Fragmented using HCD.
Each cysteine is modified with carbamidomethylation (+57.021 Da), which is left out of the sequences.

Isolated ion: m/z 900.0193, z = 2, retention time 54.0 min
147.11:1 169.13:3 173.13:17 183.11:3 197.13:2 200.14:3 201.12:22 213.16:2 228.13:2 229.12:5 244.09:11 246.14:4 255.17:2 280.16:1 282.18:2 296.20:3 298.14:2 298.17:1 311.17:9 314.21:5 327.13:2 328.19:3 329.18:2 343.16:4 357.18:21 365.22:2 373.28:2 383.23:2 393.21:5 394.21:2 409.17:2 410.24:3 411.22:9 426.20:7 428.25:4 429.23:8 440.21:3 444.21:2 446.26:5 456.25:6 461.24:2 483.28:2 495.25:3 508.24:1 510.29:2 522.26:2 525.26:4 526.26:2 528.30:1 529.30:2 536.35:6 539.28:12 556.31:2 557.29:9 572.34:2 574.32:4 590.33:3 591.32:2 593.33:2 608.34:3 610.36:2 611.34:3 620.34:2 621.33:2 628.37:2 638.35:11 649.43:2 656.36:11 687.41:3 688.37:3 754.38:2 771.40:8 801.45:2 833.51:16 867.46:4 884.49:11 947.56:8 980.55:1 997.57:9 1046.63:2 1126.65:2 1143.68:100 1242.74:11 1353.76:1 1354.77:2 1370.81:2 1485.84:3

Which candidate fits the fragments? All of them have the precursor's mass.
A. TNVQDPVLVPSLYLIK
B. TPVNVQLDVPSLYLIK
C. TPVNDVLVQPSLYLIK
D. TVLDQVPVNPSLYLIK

Final answer: D, TVLDQVPVNPSLYLIK.

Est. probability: 99%
Assigned peaks:
147.11,y1
169.13,internal-VP-CO
173.13,a2
183.11,b2-H2O
197.13,internal-VP
200.14,internal-QV-CO
201.12,b2
213.16,internal-VL
228.13,internal-QV
229.12,internal-LD
244.09,internal-DQ
296.20,b3-H2O
311.17,internal-PVN
314.21,b3
328.19,internal-VLD
343.16,internal-DQV
357.18,internal-LDQ
373.28,y3
410.24,internal-VPVN
411.22,b4-H2O
429.23,b4
440.21,internal-DQVP
456.25,internal-VLDQ
461.24,internal-PSLY
495.25,internal-PVNPS
529.30,a5
536.35,y4
539.28,b5-H2O
557.29,b5
572.34,y10 2+
574.32,internal-PSLYL
608.34,internal-PVNPSL
628.37,a6
638.35,b6-H2O
649.43,y5
656.36,b6
687.41,internal-PSLYLI
833.51,y7
947.56,y8
1046.63,y9
1126.65,y10-NH3
1143.68,y10
1242.74,y11
1370.81,y12
1485.84,y13